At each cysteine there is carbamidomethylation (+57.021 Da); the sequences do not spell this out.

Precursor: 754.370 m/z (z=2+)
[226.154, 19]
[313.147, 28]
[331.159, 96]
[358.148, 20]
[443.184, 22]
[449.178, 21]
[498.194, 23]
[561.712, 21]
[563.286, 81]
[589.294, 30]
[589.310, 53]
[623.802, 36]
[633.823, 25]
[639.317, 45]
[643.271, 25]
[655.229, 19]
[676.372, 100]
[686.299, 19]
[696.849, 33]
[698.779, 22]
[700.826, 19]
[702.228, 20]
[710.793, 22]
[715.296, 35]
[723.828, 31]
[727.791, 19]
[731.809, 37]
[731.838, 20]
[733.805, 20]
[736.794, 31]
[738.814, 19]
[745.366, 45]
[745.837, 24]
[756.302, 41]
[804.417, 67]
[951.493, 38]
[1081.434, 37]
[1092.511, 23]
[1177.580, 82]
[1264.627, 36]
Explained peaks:
y5+	563.286
y6+ +L	676.372
y7+ +Q	804.417
y8+ +F	951.493
y10+ +PE	1177.580
y10++	589.310
y11+ +S	1264.627
y12++ +K	696.849
b3+ +DKS	331.159
b9+	1092.511
y11-H2O++	623.802
b3-H2O+	313.147
b6-H2O+	686.299
parent-H2O++	745.366
Best match: DKSPEFQLFGSPR (90%)
Calculated monoisotopic mass: 1506.7467 Da
Intensity explained: 52%
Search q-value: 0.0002
Neutral mass: 1506.725 Da

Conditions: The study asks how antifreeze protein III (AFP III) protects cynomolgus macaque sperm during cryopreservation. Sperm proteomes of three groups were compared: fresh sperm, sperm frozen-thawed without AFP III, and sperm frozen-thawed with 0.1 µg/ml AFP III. Experimental condition: organism: Macaca fascicularis; material: sperm. enzyme=trypsin. Which instrument? timsTOF Pro.